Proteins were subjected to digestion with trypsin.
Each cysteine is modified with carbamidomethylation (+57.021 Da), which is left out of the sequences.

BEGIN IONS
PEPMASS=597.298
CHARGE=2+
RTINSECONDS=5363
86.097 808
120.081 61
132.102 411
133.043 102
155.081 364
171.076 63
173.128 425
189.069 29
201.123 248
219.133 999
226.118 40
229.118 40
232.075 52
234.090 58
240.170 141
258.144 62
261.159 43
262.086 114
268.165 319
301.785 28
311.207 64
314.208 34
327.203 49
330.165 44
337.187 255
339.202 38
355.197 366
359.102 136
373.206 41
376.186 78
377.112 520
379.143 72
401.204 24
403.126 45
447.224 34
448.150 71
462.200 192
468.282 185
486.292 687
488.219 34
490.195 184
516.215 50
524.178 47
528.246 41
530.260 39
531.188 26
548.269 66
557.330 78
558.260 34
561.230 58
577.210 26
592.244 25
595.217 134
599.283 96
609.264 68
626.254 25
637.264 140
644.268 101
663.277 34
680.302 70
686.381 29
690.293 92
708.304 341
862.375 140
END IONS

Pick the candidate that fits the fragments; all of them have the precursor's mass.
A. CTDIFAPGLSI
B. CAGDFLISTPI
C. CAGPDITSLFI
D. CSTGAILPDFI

Answer: A
The b and y ions that match come to 10 for A, 2 for B, 2 for C and 1 for D.

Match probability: 0.99
Peak identities: 86.097: Imm-L/I, 120.081: Imm-F, 132.102: y1, 133.043: a1, 155.081: internal PG, 201.123: y2-H2O, 219.133: y2, 226.118: internal APG, 229.118: internal DI, 234.090: a2, 258.144: internal GLS, 261.159: internal IF, 262.086: b2, 268.165: internal PGL, 314.208: y3-H2O, 330.165: internal TDI, 339.202: internal APGL, 355.197: internal PGLS, 359.102: b3-H2O, 376.186: internal DIF, 377.112: b3, 447.224: internal DIFA, 462.200: a4, 468.282: y5-H2O, 486.292: y5, 490.195: b4, 557.330: y6, 637.264: b5, 686.381: y7-H2O, 690.293: b6-H2O, 708.304: b6, 862.375: b8